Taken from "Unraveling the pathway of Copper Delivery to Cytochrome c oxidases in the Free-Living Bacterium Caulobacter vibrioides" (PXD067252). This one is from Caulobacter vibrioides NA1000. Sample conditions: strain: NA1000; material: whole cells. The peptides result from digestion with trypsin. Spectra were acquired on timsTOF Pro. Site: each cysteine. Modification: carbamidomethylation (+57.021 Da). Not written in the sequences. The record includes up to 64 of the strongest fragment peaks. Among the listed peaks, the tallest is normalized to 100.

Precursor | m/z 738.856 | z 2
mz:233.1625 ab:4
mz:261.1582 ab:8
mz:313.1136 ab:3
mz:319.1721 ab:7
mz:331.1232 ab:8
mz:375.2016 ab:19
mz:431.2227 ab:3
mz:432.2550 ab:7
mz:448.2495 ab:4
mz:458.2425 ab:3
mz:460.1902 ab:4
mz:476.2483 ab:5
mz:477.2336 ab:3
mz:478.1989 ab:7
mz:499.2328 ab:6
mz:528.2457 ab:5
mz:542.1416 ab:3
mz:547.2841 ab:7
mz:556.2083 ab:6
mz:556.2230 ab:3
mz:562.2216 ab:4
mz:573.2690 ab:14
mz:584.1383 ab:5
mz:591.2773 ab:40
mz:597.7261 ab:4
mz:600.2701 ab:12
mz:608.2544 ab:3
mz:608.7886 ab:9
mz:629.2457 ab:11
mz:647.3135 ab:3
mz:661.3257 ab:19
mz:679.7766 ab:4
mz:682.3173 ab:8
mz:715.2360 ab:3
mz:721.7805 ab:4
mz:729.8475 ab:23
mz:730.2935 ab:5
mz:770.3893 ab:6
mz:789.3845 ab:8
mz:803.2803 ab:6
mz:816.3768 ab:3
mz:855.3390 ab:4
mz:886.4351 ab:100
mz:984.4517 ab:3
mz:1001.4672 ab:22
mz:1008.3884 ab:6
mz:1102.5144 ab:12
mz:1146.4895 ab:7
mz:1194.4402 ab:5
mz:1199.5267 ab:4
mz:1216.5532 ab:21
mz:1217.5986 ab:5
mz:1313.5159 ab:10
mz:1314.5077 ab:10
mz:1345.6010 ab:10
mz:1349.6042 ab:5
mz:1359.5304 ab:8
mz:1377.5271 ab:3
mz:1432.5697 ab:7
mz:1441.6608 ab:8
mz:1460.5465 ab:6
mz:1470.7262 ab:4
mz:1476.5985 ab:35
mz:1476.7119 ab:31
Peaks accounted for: 319.1721 = y3 +SGR, 432.2550 = y4 +L, 547.2841 = y5 +D, 661.3257 = y6 +N, 789.3845 = y7 +Q, 886.4351 = y8 +P, 1001.4672 = y9 +D, 1102.5144 = y10 +T, 1216.5532 = y11 +N, 608.7886 = y11++, 682.3173 = y12++ +F, 261.1582 = b2 +IF, 375.2016 = b3 +N, 476.2483 = b4 +T, 591.2773 = b5 +D, 816.3768 = b7 +PQ, 984.4517 = y9-NH3, 1199.5267 = y11-NH3, 600.2701 = y11-NH3++, 1345.6010 = y12-H2O, 458.2425 = b4-H2O, 573.2690 = b5-H2O, 233.1625 = a2, 729.8475 = precursor-H2O++, 1476.7119 = precursor, 313.1136 = int(NTD-H2O), 331.1232 = int(NTD)
Putative peptide: IFNTDPQNDLSGR (confident, 99%)
Modifications: none; Calculated monoisotopic mass: 1475.7005 Da; Intensity explained: 64%; Cleavages seen: 10 of 12; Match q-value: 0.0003; Protein's organism: Caulobacter vibrioides